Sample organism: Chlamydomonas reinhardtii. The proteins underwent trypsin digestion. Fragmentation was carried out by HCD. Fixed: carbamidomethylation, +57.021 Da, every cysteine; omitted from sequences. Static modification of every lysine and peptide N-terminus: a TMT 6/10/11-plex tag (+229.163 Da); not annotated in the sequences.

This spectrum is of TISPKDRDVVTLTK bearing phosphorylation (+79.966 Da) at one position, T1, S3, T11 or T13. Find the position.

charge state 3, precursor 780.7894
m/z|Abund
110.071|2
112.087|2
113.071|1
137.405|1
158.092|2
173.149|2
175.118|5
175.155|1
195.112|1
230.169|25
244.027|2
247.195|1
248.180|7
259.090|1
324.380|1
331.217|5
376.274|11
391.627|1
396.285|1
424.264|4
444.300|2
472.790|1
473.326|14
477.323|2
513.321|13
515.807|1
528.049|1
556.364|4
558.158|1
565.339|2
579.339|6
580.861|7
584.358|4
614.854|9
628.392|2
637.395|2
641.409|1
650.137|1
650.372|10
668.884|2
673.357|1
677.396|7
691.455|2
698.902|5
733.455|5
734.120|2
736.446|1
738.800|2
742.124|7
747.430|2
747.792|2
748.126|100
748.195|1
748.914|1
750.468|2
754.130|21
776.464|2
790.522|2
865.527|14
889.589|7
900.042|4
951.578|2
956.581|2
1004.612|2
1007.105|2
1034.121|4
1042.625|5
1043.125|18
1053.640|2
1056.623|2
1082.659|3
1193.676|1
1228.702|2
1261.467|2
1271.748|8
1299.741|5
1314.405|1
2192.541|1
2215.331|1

The signal assigned to b1 at 331.217 and b2 at 444.300 is compatible with S3 and not with T1. Compatible with y8^2 at 580.861, y11^2 at 865.527 and y6 at 889.589: S3. Not compatible: T11. Take y8^2 at 580.861, y11^2 at 865.527 and y6 at 889.589: this evidence fits S3 and not T13. The modification lies on S3, hence TIS(+79.97)PKDRDVVTLTK.

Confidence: 99%
Fragment ions: {"R-17 immonium": 112.087, "tag ion": 230.169, "b1": 331.217, "y1": 376.274, "b2": 444.300, "y2": 477.323, "b3-98": 513.321, "y8^2": 580.861, "b8-98^2": 677.396, "y4": 691.455, "p-98^3": 748.126, "b10-98^2": 776.464, "y5": 790.522, "y11^2": 865.527, "y6": 889.589, "y12-98^2": 900.042, "y13-98^2": 956.581, "y7": 1004.612, "b6-98": 1082.659}